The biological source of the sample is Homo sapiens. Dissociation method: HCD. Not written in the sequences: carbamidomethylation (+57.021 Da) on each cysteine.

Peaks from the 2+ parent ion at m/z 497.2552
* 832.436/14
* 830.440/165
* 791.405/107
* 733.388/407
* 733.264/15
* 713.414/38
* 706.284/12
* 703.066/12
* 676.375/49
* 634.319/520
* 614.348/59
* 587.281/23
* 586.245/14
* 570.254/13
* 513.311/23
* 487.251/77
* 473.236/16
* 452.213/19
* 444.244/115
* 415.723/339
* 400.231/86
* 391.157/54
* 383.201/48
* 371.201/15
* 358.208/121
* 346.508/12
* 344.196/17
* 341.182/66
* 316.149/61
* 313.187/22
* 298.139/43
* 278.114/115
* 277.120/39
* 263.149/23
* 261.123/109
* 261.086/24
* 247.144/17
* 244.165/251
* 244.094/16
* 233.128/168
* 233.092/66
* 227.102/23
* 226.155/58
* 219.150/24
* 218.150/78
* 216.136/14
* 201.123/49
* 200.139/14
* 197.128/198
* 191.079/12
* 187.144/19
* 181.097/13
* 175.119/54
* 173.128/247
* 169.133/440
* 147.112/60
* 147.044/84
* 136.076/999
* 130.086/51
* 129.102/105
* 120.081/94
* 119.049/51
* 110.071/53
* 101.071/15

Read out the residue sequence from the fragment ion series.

Precursor neutral mass is 992.496 Da (m/z 497.2552, charge state 2+).

y ladder from the C-terminus, baseline water + proton = 19.018:
y1 147.112: +128.094 = K
y2 244.165: +97.053 = P
y3 358.208: +114.043 = N
y4 487.251: +129.043 = E
y5 634.319: +147.068 = F
y6 733.388: +99.069 = V
y7 830.440: +97.052 = P
Delta (MH+ - last y): 163.06 = Y

YPVFENPK is the matched peptide, and its calculated mass is 992.497 Da.

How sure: very high
Assigned peaks: 136.076 imm Y, 634.319 y5, 169.133 int. PV-CO, 733.388 y6, 415.723 y7++, 244.165 y2, 197.128 int. PV, 233.128 a2, 830.440 y7, 358.208 y3, 261.123 b2, 129.102 y1-H2O, 120.081 imm F, 487.251 y4, 341.182 y3-NH3, 147.112 y1, 226.155 y2-H2O, 391.157 int. FEN, 130.086 y1-NH3, 277.120 int. FE, 219.150 int. VF-CO, 587.281 int. PVFEN, 247.144 int. VF, 344.196 int. PVF, 473.236 int. PVFE, 244.094 int. EN